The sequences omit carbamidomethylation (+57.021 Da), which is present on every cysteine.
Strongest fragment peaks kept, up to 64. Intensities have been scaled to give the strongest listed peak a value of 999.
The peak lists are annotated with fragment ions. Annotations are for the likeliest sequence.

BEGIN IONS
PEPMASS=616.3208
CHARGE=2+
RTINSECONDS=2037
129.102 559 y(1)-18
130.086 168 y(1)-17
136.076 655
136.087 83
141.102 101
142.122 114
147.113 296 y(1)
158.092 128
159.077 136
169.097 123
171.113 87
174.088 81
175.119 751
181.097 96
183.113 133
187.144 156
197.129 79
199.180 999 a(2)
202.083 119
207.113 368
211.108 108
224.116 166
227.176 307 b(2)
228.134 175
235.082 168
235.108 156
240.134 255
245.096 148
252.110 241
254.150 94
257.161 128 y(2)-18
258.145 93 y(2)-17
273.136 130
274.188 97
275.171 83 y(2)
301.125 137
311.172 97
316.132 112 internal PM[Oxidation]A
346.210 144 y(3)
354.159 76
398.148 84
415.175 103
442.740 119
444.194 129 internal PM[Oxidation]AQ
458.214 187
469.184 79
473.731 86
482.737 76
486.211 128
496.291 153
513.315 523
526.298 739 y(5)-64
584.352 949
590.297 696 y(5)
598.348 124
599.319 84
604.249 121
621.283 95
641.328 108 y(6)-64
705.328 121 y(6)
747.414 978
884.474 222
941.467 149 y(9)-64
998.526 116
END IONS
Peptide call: IINSVDPM[Oxidation]AQK [high, 99%]
Mods: oxidation on M8; Chemical formula: C52H90N14O18S; Intensity explained: 34%; Bond coverage: 6 of 10; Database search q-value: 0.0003; Source protein: TIGR03545 family protein (TDE_1580, Q73MC9); Position in protein: 290-300; Species: Treponema denticola; Residues the ladder does not order: N3-V5, P7-M8

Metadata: Source species: Treponema denticola ATCC 35405. The protease used was trypsin. Spectrometer: Q Exactive.